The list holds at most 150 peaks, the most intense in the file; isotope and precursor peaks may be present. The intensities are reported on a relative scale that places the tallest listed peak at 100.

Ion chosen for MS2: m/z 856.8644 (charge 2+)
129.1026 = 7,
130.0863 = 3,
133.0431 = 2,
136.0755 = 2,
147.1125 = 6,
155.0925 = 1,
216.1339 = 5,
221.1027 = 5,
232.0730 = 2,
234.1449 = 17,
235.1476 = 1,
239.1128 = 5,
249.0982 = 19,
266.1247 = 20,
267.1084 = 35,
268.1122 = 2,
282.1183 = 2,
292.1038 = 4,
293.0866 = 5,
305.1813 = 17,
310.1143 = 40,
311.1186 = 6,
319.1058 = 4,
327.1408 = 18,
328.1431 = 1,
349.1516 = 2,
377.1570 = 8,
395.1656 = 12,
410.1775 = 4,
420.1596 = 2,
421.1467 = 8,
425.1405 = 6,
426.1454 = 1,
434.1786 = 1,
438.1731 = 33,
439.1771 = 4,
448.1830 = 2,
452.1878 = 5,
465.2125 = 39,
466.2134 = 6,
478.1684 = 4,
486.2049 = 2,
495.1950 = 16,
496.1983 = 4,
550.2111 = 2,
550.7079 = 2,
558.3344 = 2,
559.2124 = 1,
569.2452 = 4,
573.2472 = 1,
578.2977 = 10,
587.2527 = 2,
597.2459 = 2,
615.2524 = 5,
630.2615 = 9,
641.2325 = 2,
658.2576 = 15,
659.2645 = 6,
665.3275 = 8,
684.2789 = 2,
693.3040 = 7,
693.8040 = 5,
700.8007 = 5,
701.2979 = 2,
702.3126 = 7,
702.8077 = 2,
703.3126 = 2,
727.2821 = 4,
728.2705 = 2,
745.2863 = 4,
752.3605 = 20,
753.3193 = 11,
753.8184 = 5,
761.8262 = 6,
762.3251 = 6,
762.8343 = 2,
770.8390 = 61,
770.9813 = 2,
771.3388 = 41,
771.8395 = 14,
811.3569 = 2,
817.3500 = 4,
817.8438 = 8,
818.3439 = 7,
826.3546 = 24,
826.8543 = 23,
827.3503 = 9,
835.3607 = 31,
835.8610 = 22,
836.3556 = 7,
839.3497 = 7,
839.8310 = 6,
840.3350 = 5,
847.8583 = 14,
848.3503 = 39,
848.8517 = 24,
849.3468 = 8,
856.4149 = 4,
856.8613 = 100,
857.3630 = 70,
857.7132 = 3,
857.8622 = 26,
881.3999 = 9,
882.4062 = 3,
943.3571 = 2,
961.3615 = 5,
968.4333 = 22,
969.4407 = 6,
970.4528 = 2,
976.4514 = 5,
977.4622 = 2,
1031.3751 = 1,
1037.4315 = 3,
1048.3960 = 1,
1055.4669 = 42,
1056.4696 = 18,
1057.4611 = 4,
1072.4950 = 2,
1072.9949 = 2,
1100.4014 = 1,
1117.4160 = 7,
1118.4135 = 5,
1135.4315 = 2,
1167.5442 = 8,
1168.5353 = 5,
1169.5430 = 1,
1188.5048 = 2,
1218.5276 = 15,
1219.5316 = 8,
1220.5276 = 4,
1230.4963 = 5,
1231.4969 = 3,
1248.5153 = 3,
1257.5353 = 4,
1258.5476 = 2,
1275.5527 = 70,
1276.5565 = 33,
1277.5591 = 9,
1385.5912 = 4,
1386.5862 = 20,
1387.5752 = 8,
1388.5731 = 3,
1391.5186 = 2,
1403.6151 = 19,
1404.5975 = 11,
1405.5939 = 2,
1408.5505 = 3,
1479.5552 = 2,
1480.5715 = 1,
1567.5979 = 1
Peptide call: (carb)-EHQGYSSESSIC(cam)ASK - very strong
Molecular formula: C68H105N21O29S
Calculated mass: 1711.7108 Da
Bonds covered: 14 of 14
Organism: Homo sapiens
Observed mass: 1711.714 Da
Order not shown by the fragments: none
Fragment ions: y(1)-H2O (129.1026); y(1)-NH3 (130.0863); C(cam) immonium (133.0431); Y immonium (136.0755); y(1) (147.1125); y(2)-H2O (216.1339); internal-C(cam)A (232.0730); y(2) (234.1449); y(2) isotope (235.1476); internal-HQ (266.1247); a(2) (282.1183); b(2)-H2O (292.1038); y(3) (305.1813); b(2) (310.1143); b(2) isotope (311.1186); internal-C(cam)AS (319.1058); internal-QGY (349.1516); a(3) (410.1775); b(3)-H2O (420.1596); b(3)-NH3 (421.1467); b(3) (438.1731); b(3) isotope (439.1771); y(4)-NH3 (448.1830); y(4) (465.2125); y(4) isotope (466.2134); b(4)-NH3 (478.1684); b(4) (495.1950); b(4) isotope (496.1983); b(10)-H2O++ (559.2124); y(5) (578.2977); a(5) (630.2615); b(5)-NH3 (641.2325); b(5) (658.2576); b(5) isotope (659.2645); y(6) (665.3275); y(13)-H2O++ (693.3040); y(13)-H2O++ isotope (693.8040); y(13)++ (702.3126); y(13)++ isotope (702.8077); y(13)++ 2nd isotope (703.3126); b(6)-H2O (727.2821); b(6)-NH3 (728.2705); b(6) (745.2863); y(7) (752.3605); y(14)-H2O++ (761.8262); y(14)-H2O++ isotope (762.3251); y(14)++ (770.8390); y(14)++ isotope (771.3388); y(14)++ 2nd isotope (771.8395); parent-H2O++ (847.8583); parent-NH3++ (848.3503); parent-NH3++ isotope (848.8517); parent-NH3++ 2nd isotope (849.3468); parent++ (856.8613); parent++ isotope (857.3630); parent++ 2nd isotope (857.8622); y(8) (881.3999); y(8) isotope (882.4062); b(8)-H2O (943.3571); b(8) (961.3615); y(9) (968.4333); y(9) isotope (969.4407); y(9) 2nd isotope (970.4528); b(9)-NH3 (1031.3751); b(9) (1048.3960); y(10) (1055.4669); y(10) isotope (1056.4696); b(10)-H2O (1117.4160); b(10)-H2O isotope (1118.4135); b(10) (1135.4315); y(11) (1218.5276); y(11) isotope (1219.5316); y(11) 2nd isotope (1220.5276); b(11)-H2O (1230.4963); b(11)-H2O isotope (1231.4969); b(11) (1248.5153); y(12)-H2O (1257.5353); y(12)-H2O isotope (1258.5476); y(12) (1275.5527); y(12) isotope (1276.5565); y(12) 2nd isotope (1277.5591); y(13)-H2O (1385.5912); y(13)-NH3 (1386.5862); b(12)-NH3 (1391.5186); y(13) (1403.6151); b(12) (1408.5505)

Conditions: Derived from Homo sapiens. The protease here was trypsin. Fragmentation technique: HCD.